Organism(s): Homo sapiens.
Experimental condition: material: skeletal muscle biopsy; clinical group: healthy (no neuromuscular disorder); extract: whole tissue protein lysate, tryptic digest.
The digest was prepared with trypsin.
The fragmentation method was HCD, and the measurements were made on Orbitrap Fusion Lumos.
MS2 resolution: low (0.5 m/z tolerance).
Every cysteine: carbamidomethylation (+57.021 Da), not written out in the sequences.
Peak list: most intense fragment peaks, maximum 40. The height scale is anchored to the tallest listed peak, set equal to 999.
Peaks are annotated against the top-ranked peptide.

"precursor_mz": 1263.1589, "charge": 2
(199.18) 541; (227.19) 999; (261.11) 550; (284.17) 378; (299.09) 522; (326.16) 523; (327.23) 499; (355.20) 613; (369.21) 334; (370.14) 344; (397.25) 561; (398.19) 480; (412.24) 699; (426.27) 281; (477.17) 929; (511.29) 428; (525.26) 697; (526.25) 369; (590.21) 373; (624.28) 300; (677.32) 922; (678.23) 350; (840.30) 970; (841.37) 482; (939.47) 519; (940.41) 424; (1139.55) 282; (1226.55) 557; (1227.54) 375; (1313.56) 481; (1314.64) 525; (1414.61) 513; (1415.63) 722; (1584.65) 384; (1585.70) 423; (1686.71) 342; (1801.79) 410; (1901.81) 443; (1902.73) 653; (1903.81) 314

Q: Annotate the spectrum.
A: b(2) at 227.19 | y(7) at 840.30 | y(4) at 477.17 | y(6) at 677.32 | b(6) at 525.26 | b(4) at 397.25 | y(11) at 1226.55 | y(2) at 261.11 | a(2) at 199.18 | b(3) at 326.16 | y(8) at 939.47 | y(13) at 1414.61 | y(7) isotope at 841.37 | y(12) at 1313.56 | y(18) at 1901.81 | y(15) isotope at 1585.70 | y(15) at 1584.65 | y(11) isotope at 1227.54 | y(5) at 590.21 | y(6) isotope at 678.23 | a(4) at 369.21 | b(7) at 624.28 | y(10) at 1139.55

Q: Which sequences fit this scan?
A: IIVAAGVTDTGLTSSAEVYSITDNK
Reliability: almost certain